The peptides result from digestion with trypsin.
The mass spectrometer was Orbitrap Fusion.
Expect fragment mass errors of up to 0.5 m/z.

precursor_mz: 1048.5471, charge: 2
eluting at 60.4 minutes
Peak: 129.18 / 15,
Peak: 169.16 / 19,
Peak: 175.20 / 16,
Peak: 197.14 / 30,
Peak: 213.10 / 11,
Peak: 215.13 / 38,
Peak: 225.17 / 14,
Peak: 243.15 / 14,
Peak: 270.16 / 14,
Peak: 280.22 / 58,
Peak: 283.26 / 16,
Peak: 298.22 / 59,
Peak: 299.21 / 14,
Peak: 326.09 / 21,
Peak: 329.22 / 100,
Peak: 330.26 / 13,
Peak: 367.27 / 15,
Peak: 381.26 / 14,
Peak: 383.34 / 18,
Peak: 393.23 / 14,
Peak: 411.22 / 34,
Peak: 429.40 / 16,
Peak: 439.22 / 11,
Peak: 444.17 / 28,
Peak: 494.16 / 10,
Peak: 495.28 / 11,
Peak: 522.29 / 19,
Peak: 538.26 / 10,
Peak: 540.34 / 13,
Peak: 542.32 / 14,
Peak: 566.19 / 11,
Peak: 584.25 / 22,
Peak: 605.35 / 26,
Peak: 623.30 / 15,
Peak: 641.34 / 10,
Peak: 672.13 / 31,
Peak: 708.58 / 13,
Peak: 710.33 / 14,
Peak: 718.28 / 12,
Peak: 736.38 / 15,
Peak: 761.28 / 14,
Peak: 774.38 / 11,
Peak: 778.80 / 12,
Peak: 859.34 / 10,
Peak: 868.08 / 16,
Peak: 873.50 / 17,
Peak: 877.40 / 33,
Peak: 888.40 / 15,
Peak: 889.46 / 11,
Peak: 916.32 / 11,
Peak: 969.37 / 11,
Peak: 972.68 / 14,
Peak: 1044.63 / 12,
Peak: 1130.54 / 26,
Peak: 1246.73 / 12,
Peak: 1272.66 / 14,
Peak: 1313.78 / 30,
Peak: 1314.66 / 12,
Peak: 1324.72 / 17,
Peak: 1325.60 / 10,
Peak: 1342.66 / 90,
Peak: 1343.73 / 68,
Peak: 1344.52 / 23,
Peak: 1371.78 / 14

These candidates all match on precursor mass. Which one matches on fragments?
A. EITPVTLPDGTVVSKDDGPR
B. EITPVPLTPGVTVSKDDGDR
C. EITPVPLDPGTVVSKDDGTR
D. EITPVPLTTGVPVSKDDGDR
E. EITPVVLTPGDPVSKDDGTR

Answer: A
How many b and y ions does each candidate match? 16 for A, 6 for B, 5 for C, 6 for D and 6 for E.

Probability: 0.99
Annotation:
| m/z | ion |
|---|---|
| 175.20 | y1 |
| 215.13 | a2 |
| 225.17 | b2-H2O |
| 243.15 | b2 |
| 326.09 | b3-H2O |
| 329.22 | y3 |
| 444.17 | y4 |
| 522.29 | b5-H2O |
| 540.34 | b5 |
| 623.30 | b6-H2O or y12++ |
| 641.34 | b6 |
| 672.13 | y13++ |
| 736.38 | b7-H2O |
| 774.38 | y7 |
| 873.50 | y8 |
| 877.40 | y17++ |
| 1130.54 | y11 |
| 1342.66 | y13 |
| 1343.73 | y13 M+1 |